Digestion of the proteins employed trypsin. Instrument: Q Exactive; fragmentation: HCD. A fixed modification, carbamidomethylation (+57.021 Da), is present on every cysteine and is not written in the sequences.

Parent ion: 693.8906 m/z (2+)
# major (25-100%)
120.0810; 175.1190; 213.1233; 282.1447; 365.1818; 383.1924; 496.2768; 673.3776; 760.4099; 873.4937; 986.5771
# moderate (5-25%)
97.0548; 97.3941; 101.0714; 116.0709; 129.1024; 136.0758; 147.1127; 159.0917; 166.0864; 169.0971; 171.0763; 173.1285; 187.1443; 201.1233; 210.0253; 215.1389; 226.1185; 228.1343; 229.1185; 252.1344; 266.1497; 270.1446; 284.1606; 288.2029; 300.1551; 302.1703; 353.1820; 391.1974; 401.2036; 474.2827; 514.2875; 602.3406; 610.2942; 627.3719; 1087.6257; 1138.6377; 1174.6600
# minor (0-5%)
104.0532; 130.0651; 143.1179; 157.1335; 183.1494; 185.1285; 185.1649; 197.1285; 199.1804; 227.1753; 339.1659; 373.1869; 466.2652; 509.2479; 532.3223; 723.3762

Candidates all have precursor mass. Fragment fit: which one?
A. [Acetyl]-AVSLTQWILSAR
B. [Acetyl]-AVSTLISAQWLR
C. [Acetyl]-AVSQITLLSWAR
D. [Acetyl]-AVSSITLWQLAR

B

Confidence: almost certain
Fragment annotation:
760.4099 y6
873.4937 y7
383.1924 b4-H2O
496.2768 b5-H2O
213.1233 b2
986.5771 y8
673.3776 y5
282.1447 b3-H2O
175.1190 y1
602.3406 y4
514.2875 b5
474.2827 y3
201.1233 IS internal
1174.6600 y10
288.2029 y2
1087.6257 y9
284.1606 STL-H2O internal
159.0917 immonium W
401.2036 b4
300.1551 b3
215.1389 TL internal
101.0714 immonium Q
173.1285 IS-CO internal
302.1703 STL internal
187.1443 TL-CO internal
627.3719 b6
199.1804 LI-CO internal
185.1285 a2
197.1285 TL-H2O internal
227.1753 LI internal